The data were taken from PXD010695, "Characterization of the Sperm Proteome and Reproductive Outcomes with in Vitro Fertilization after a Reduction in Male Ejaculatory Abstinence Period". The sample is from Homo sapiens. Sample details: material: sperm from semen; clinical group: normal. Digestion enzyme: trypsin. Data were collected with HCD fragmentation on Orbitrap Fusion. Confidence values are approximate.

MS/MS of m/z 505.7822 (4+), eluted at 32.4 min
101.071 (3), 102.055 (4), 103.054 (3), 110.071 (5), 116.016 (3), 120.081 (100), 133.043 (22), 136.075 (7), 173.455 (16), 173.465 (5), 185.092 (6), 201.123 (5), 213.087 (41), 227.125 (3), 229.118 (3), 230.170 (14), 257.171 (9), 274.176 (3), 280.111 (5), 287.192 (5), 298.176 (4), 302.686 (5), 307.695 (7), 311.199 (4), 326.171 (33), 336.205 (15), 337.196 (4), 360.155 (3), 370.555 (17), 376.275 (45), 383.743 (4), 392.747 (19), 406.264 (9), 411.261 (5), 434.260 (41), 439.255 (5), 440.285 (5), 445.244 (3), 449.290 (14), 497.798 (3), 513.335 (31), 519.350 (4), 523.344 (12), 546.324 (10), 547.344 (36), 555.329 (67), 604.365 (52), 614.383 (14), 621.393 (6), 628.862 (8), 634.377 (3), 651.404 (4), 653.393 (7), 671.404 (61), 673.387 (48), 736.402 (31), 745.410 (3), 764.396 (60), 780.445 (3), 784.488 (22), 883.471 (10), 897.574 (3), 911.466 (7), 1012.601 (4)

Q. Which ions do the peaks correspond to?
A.
* 376.275 = y1
* 513.335 = y2
* 257.171 = y2(2+)
* 614.383 = y3
* 307.695 = y3(2+)
* 671.404 = y4
* 336.205 = y4(2+)
* 784.488 = y5
* 392.747 = y5(2+)
* 897.574 = y6
* 449.290 = y6(2+)
* 1012.601 = y7
* 555.329 = y8(2+)
* 370.555 = y8(3+)
* 628.862 = y9(2+)
* 287.192 = b1
* 434.260 = b2
* 547.344 = b3
* 604.365 = b4
* 764.396 = b5
* 911.466 = b6
* 653.393 = y4-18
* 383.743 = y5-18(2+)
* 440.285 = y6-18(2+)
* 497.798 = y7-18(2+)
* 546.324 = y8-18(2+)
* 406.264 = a2
* 519.350 = a3
* 736.402 = a5
* 883.471 = a6
* 185.092 = int. PD-28
* 201.123 = int. DI-28
* 213.087 = int. PD
* 229.118 = int. DI
* 326.171 = int. PDI
* 360.155 = int. FPD
* 439.255 = int. PDII
* 110.071 = imm. H
* 120.081 = imm. F
* 133.043 = imm. C(cam)
* 230.170 = tag ion

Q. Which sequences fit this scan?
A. [TMT6plex]-GFLGC[Carbamidomethyl]FPDIIGTHK[TMT6plex]
Certainty: 99%
Close rivals: none

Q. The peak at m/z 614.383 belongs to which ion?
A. The peak at m/z 614.383 is y3: the last 3 residues (THK), charge 1+.

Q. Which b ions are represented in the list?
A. b1, b2, b3, b4, b5 and b6.

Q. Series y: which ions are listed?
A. y1, y2, y3, y4, y5, y6, y7, y8 and y9.

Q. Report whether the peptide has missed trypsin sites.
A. None.